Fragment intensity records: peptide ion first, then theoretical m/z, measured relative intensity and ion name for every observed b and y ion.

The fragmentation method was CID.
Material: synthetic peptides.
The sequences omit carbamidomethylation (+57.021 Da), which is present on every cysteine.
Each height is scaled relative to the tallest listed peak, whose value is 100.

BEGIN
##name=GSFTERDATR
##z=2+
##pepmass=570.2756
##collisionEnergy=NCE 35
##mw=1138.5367
175.119,10% (y1)
276.167,3% (y2)
292.129,2% (b3)
309.670,25% (y5++)
347.204,72% (y3)
374.191,1% (y6++)
393.177,3% (b4)
424.715,3% (y7++)
462.231,14% (y4)
498.249,9% (y8++)
522.219,3% (b5)
541.765,4% (y9++)
618.332,3% (y5)
678.321,7% (b6)
793.348,100% (b7)
848.422,1% (y7)
864.385,7% (b8)
965.432,19% (b9)
END

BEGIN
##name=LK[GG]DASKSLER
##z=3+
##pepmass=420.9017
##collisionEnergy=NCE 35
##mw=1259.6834
175.119,10% (y1)
252.642,8% (y4++)
271.650,7% (b4++)
304.162,10% (y2)
316.690,6% (y5++)
356.229,7% (b2)
360.206,6% (y6++)
379.214,4% (b6++)
395.725,100% (y7++)
453.238,44% (y8++)
471.256,28% (b3)
479.272,2% (b8++)
504.278,61% (y4)
542.293,3% (b4)
543.793,3% (b9++)
574.307,99% (y9++)
629.325,15% (b5)
632.373,3% (y5)
719.405,1% (y6)
757.420,4% (b6)
905.469,1% (y8)
END

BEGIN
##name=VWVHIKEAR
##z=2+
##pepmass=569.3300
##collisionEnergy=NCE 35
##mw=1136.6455
175.119,6% (y1)
246.156,71% (y2)
286.155,50% (b2)
375.199,18% (y3)
377.222,53% (y6++)
385.223,12% (b3)
426.756,100% (y7++)
482.274,6% (b8++)
503.294,68% (y4)
519.796,38% (y8++)
522.282,32% (b4)
616.378,62% (y5)
635.366,38% (b5)
753.437,100% (y6)
763.461,9% (b6)
852.505,62% (y7)
892.504,35% (b7)
963.541,6% (b8)
END

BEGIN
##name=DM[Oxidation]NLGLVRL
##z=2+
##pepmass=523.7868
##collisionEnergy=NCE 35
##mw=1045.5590
263.070,14% (b2)
288.203,38% (y2)
377.113,16% (b3)
387.271,29% (y3)
392.756,1% (y7++)
458.239,55% (b8++)
466.273,5% (y8++)
490.197,47% (b4)
500.355,13% (y4)
547.218,3% (b5)
557.377,100% (y5)
660.302,12% (b6)
670.461,13% (y6)
759.371,18% (b7)
784.504,30% (y7)
915.472,3% (b8)
END

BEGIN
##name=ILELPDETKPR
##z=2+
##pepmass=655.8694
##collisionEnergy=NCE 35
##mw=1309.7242
227.175,13% (b2)
272.172,4% (y2)
356.218,25% (b3)
400.267,2% (y3)
421.722,12% (y7++)
469.302,8% (b4)
478.264,17% (y8++)
501.314,5% (y4)
542.785,22% (y9++)
599.327,20% (y10++)
630.357,7% (y5)
745.384,4% (y6)
810.424,2% (b7)
842.437,100% (y7)
955.521,15% (y8)
1039.567,2% (b9)
1084.563,18% (y9)
1197.647,2% (y10)
END

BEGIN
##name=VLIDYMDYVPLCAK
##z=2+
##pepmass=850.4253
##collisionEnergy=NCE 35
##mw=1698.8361
326.244,1% (b3)
378.181,6% (y3)
441.271,3% (b4)
491.265,6% (y4)
588.317,100% (y5)
604.334,6% (b5)
630.294,1% (y10++)
687.386,22% (y6)
735.375,9% (b6)
744.349,7% (y12++)
800.891,3% (y13++)
965.476,20% (y8)
1013.465,13% (b8)
1096.517,20% (y9)
1112.533,52% (b9)
1209.586,1% (b10)
1259.580,7% (y10)
1322.670,3% (b11)
1374.607,8% (y11)
1482.701,2% (b12)
1487.691,3% (y12)
1553.738,2% (b13)
END

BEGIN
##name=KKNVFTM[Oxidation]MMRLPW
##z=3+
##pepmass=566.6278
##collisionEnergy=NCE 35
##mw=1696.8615
205.097,5% (y1)
286.171,1% (y4++)
302.150,34% (y2)
351.691,1% (y5++)
359.716,2% (b6++)
371.240,1% (b3)
415.234,7% (y3)
417.212,4% (y6++)
433.234,7% (b7++)
470.309,4% (b4)
490.729,6% (y7++)
498.754,17% (b8++)
541.253,19% (y8++)
571.335,7% (y4)
614.787,2% (y9++)
617.377,7% (b5)
642.325,20% (b10++)
698.867,100% (b11++)
702.376,29% (y5)
718.425,9% (b6)
747.393,14% (b12++)
785.391,13% (y12++)
833.416,26% (y6)
865.460,2% (b7)
980.451,4% (y7)
1081.499,2% (y8)
END

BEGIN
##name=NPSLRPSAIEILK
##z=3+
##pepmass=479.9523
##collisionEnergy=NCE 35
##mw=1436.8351
212.103,3% (b2)
308.207,3% (y5++)
373.281,2% (y3)
435.768,4% (y8++)
468.767,100% (b9++)
502.324,5% (y4)
513.819,5% (y9++)
570.361,11% (y10++)
613.877,29% (y11++)
615.408,4% (y5)
662.403,8% (y12++)
686.445,1% (y6)
END